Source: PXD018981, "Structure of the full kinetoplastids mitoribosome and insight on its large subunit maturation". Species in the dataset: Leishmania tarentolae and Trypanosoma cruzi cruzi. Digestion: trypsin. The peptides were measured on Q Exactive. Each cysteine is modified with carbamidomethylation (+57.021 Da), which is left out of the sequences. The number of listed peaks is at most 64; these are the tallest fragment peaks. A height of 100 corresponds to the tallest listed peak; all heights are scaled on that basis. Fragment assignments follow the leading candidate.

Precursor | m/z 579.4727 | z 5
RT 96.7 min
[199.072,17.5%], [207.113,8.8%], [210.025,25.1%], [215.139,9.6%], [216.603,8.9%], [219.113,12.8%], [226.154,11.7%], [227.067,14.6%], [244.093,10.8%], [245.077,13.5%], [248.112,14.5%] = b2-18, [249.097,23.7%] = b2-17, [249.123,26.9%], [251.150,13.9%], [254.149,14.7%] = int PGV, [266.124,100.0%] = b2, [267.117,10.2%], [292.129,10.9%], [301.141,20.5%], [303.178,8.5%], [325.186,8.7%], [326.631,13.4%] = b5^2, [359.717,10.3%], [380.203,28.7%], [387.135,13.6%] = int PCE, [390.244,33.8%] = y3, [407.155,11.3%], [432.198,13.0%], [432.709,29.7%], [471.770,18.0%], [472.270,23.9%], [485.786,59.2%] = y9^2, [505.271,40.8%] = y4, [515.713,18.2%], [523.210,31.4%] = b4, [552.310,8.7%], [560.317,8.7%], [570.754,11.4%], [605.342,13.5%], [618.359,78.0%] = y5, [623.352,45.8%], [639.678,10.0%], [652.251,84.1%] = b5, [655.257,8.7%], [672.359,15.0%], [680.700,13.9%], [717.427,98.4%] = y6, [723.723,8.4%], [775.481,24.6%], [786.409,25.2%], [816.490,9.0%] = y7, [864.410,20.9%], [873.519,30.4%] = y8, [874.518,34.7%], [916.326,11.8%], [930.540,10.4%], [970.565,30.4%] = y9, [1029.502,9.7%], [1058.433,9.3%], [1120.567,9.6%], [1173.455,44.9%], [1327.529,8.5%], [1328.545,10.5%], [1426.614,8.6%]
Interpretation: HQPCEVSGLWEHCTSDPGVVLDSKR
Confidence: 90%
Alternative assignments: none in contention
Calculated monoisotopic mass: 2892.3283 Da
Matched intensity: 47%
Cleavages seen: 10 of 24
Precursor neutral mass: 2892.327 Da
Residues whose order the peaks leave open: H1-Q2, P3-C4, V6-D16, S23-R25